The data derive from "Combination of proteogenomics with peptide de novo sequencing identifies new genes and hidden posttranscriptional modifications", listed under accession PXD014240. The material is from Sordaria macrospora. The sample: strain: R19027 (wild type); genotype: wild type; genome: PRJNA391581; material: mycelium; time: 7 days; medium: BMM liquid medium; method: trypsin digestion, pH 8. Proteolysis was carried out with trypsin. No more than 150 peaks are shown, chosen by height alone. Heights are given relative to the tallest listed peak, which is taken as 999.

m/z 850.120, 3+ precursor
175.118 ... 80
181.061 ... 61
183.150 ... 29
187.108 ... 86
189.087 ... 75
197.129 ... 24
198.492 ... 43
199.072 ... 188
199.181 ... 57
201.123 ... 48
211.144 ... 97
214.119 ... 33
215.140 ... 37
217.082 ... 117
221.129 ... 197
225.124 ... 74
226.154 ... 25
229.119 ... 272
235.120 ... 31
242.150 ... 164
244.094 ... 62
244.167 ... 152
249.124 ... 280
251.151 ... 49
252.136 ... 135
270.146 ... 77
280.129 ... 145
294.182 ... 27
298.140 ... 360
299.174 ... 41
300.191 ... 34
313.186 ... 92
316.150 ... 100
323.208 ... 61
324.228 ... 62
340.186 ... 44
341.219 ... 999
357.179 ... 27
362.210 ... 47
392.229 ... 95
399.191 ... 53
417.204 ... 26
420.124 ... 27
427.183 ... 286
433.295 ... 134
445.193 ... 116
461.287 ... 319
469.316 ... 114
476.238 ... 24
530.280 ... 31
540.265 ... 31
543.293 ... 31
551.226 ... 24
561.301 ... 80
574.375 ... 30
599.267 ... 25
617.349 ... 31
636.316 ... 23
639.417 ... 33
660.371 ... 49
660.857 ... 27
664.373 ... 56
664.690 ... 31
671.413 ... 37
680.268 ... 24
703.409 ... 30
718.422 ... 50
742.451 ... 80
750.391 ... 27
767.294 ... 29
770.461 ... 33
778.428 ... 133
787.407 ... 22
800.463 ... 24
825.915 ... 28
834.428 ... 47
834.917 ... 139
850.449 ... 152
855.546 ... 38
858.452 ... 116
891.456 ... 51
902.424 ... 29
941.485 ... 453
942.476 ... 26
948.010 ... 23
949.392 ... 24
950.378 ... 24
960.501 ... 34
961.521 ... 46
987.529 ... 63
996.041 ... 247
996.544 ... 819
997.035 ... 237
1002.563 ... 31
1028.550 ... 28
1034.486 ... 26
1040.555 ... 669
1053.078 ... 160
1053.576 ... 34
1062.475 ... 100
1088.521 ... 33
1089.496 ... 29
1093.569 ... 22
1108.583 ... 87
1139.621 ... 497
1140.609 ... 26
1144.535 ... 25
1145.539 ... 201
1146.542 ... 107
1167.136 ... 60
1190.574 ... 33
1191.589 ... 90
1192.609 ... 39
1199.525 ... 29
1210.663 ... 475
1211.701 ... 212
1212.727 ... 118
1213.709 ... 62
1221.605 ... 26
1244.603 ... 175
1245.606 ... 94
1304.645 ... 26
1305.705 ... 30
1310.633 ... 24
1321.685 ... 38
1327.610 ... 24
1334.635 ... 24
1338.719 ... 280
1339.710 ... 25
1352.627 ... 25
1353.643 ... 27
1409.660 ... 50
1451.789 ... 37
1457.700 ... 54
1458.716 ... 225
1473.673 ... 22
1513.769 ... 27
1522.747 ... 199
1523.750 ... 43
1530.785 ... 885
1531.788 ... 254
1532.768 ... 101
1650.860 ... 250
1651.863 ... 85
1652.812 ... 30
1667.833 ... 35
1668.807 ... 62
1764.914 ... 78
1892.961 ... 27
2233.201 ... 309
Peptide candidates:
  ESVELPLLHPELYEEMGIKPPK (99%)
Modifications: none
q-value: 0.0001
Protein match: 26S proteasome regulatory subunit 4 homolog (SMACR_03926, A0A8S8ZW13)
Protein positions: 218-239
Taxon: Sordaria macrospora
Precursor neutral mass: 2547.338 Da
Order taken from the database: E1-S2, P6-L8, P10-Y13, G17-I18, P21-K22
Peak labels: 341.22 = y3+ | 1530.79 = y13+ | 298.14 = b3-H2O+ | 461.29 = internal-PLLH | 2233.20 = y19+ | 427.18 = b4-H2O+ | 1531.79 = y13+ 13C | 996.04 = y17++ | 199.07 = b2-H2O+ | 244.17 = y2+ | 217.08 = b2+ | 445.19 = b4+ | 469.32 = y4+ | 316.15 = b3+ | 1108.58 = y19-NH3++ | 189.09 = a2+ | 987.53 = y17-NH3++ | 324.23 = internal-LPL | 323.21 = y3-H2O+ | 834.43 = y14++ | 340.19 = internal-ELP | 1192.61 = b21-H2O++ | 1667.83 = y14+ | 639.42 = y6+ | 770.46 = y7+ | 540.27 = b5-H2O+ | 825.92 = y14-NH3++ | 1028.55 = y9+ | 1513.77 = y13-NH3+ | 750.39 = b7-H2O+ | 226.15 = y2-H2O+
Likely interfering peptide: TFIQAVVYNYNVLR [z=2] - 175.12 = y1+ | 249.12 = b2+ | 362.21 = b3+ | 561.30 = b5+ | 660.37 = b6+ | 941.49 = y7+ | 1040.56 = y8+ | 1139.62 = y9+ | 1210.66 = y10+ | 1338.72 = y11+